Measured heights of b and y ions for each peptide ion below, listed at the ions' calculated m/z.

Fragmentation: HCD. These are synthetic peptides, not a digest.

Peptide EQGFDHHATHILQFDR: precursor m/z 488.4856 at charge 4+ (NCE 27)
175.12,80 = y1
258.11,10 = b2
290.15,20 = y2
339.68,30 = y5++
413.22,20 = y10+++
437.21,140 = y3
458.91,150 = y11+++
464.75,30 = y7++
497.25,120 = y12+++
515.28,20 = y8++
546.27,70 = y13+++
550.80,40 = y9++
565.27,1000 = y4
580.75,30 = b10++
619.33,80 = y10++
678.36,250 = y5
687.85,20 = y11++
745.37,20 = y12++
791.44,70 = y6

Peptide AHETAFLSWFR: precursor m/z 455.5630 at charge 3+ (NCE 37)
175.12,330 = y1
209.10,440 = b2
322.19,380 = y2
338.15,240 = b3
439.19,200 = b4
508.27,350 = y3
510.23,320 = b5
595.30,1000 = y4
657.30,200 = b6
708.38,180 = y5
855.45,20 = y6

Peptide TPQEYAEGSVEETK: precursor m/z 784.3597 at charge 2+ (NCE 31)
147.11,160 = y1
199.11,330 = b2
248.16,450 = y2
327.17,170 = b3
377.20,160 = y3
456.21,590 = b4
506.25,280 = y4
605.31,140 = y5
619.27,250 = b5
685.31,80 = y12++
690.31,170 = b6
692.35,150 = y6
733.84,1000 = y13++
749.37,680 = y7
819.35,90 = b7
878.41,550 = y8
949.45,900 = y9
963.41,30 = b9
1062.47,30 = b10
1112.51,930 = y10
1191.52,40 = b11
1241.55,620 = y11
1369.61,270 = y12

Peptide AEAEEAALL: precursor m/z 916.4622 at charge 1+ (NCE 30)
201.09,930 = b2
245.19,140 = y2
272.12,980 = b3
401.17,1000 = b4
530.21,430 = b5
601.25,980 = b6
672.28,880 = b7
785.37,130 = b8

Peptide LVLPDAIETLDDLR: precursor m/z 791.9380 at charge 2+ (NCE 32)
175.12,50 = y1
213.16,790 = b2
288.20,500 = y2
326.24,50 = b3
403.23,110 = y3
518.26,60 = y4
629.32,340 = y11++
631.34,80 = y5
685.86,110 = y12++
732.39,250 = y6
861.43,480 = y7
974.52,240 = y8
1045.55,280 = y9
1160.58,230 = y10
1257.63,1000 = y11
1370.72,110 = y12

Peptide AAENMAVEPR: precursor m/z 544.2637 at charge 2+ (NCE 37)
143.08,350 = b2
175.12,200 = y1
272.12,50 = b3
272.17,1000 = y2
386.17,40 = b4
401.21,190 = y3
500.28,430 = y4
517.21,20 = b5
571.32,720 = y5
702.36,310 = y6
816.40,380 = y7
945.45,180 = y8

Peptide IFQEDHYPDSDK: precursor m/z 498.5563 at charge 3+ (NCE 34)
147.11,310 = y1
261.16,130 = b2
262.14,140 = y2
281.13,30 = y5++
349.17,530 = y3
431.19,80 = y7++
464.20,160 = y4
488.70,50 = y8++
553.23,100 = y9++
561.25,1000 = y5
617.25,130 = y10++
674.28,40 = b11++
690.79,500 = y11++
724.31,360 = y6
861.37,150 = y7
976.40,140 = y8
1105.44,150 = y9

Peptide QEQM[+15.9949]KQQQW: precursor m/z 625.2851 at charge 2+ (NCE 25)
205.10,778 = y1
258.11,500 = b2
333.16,889 = y2
395.18,389 = b6++
496.73,444 = y7++
523.24,1000 = b8++
717.37,500 = y5
917.41,500 = b7
992.46,444 = y7

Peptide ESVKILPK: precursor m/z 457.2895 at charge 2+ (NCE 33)
147.11,620 = y1
217.08,70 = b2
244.17,1000 = y2
316.15,40 = b3
349.25,50 = y6++
357.25,240 = y3
392.77,140 = y7++
444.25,80 = b4
470.33,140 = y4
557.33,180 = b5
598.43,240 = y5
670.41,150 = b6
697.50,70 = y6

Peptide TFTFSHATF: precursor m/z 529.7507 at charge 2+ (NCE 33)
166.09,1000 = y1
249.12,420 = b2
267.13,130 = y2
338.17,30 = y3
350.17,40 = b3
396.69,30 = b7++
475.23,150 = y4
562.26,180 = y5
709.33,140 = y6
721.33,30 = b6
792.37,230 = b7
810.38,410 = y7
957.45,30 = y8

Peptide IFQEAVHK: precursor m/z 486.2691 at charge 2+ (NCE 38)
147.11,470 = y1
227.64,30 = y4++
261.16,130 = b2
284.17,1000 = y2
383.24,160 = y3
454.28,190 = y4
583.32,310 = y5
711.38,290 = y6
858.45,390 = y7

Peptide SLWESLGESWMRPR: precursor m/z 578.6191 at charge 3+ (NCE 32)
175.12,20 = y1
201.12,110 = b2
272.17,50 = y2
387.20,30 = b3
416.72,70 = y6++
428.27,10 = y3
481.24,10 = y7++
509.75,170 = y8++
516.25,20 = b4
566.29,150 = y9++
609.81,660 = y10++
674.33,640 = y11++
767.37,1000 = y12++
832.42,10 = y6
1018.49,10 = y8

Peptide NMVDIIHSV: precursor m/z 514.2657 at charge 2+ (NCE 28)
118.09,30 = y1
205.12,60 = y2
246.09,620 = b2
342.18,610 = y3
345.16,270 = b3
391.72,10 = y7++
455.26,230 = y4
457.24,30 = y8++
460.19,30 = b4
568.35,150 = y5
573.27,20 = b5
683.37,900 = y6
782.44,1000 = y7
913.48,40 = y8

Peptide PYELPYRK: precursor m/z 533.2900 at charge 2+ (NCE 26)
147.11,60 = y1
261.12,490 = b2
390.17,660 = b3
403.23,20 = y6++
460.24,40 = b7++
466.28,30 = y3
484.76,180 = y7++
503.25,300 = b4
563.33,1000 = y4
676.41,470 = y5
805.46,1000 = y6
968.52,470 = y7